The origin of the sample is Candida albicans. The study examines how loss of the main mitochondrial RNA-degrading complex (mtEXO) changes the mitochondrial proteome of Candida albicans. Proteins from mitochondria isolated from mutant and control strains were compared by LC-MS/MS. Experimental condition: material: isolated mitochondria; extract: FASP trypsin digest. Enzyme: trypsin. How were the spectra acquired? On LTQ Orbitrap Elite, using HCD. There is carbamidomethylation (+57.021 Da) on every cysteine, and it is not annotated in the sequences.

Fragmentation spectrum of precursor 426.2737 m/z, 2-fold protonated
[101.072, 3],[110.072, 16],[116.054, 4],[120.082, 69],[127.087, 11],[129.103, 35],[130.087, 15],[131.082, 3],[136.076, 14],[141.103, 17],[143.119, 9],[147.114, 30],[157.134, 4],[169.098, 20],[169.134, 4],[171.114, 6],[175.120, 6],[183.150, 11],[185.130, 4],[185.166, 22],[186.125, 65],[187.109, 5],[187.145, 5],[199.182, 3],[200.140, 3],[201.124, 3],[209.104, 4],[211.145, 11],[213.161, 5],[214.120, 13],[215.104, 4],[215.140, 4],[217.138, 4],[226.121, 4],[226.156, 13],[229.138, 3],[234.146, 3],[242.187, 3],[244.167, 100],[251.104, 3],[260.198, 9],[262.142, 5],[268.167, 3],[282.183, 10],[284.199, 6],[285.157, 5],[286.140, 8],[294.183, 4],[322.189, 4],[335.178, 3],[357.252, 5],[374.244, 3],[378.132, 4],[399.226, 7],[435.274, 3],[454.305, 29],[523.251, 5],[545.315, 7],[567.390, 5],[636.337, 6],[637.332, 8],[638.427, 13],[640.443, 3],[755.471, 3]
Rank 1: NVAIPLPK, 0.99
Chemical formula: C40H70N10O10 | Error: +6.1 ppm | Share of listed intensity explained: 48% | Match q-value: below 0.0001 | Protein: Uncharacterized protein (CAALFM_C502590CA, A0A1D8PNG7) | Protein's organism: Candida albicans
What each peak is: 129.103 (y(1)-H2O), 130.087 (y(1)-NH3), 147.114 (y(1)), 186.125 (a(2)), 214.120 (b(2)), 226.156 (y(2)-H2O), 244.167 (y(2)), 282.183 (AIP internal), 284.199 (y(5)²⁺), 285.157 (b(3)), 357.252 (y(3)), 454.305 (y(4)), 567.390 (y(5)), 638.427 (y(6))